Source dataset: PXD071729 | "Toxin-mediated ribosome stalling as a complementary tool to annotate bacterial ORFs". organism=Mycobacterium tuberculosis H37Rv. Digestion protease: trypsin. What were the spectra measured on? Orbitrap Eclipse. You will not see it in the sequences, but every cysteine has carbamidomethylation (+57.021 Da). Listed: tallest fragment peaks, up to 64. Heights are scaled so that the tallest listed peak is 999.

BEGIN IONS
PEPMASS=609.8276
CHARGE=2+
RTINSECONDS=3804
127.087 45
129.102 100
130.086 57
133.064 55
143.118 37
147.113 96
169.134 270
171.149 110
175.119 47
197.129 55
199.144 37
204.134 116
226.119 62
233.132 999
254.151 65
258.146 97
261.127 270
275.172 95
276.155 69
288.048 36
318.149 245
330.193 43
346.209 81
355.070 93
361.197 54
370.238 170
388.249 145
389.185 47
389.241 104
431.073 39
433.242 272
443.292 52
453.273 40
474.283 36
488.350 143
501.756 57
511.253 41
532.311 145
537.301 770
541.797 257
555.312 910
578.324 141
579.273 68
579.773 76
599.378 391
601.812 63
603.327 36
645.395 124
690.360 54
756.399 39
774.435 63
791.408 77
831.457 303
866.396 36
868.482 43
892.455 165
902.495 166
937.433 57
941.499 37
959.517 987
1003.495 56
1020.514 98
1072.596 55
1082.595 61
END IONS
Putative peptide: VVQTTSEIWR (confidence 90%)
Mods: none
Elemental formula: C54H87N15O17
Calculated mass: 1217.6404 Da
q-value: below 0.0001
From protein: Probable PhiRv1 phage protein (Rv1576c, O06614)
Location: 219-228
Explained peaks: 171.149 a2, 175.119 y1, 199.144 b2, 361.197 y2, 474.283 y3, 501.756 y8-H2O(2+), 603.327 y4, 690.360 y5, 791.408 y6, 892.455 y7, 1003.495 y8-NH3, 1020.514 y8
Likely interfering peptide: M[+15.9949]IGAGELVSAAGK (2+, m/z 610.32): 147.113 y1, 204.134 y2, 261.127 b2, 275.172 y3, 318.149 b3, 346.209 y4, 389.185 b4, 433.242 y5, 532.311 y6, 645.395 y7, 774.435 y8, 831.457 y9, 902.495 y10, 959.517 y11, 1072.596 y12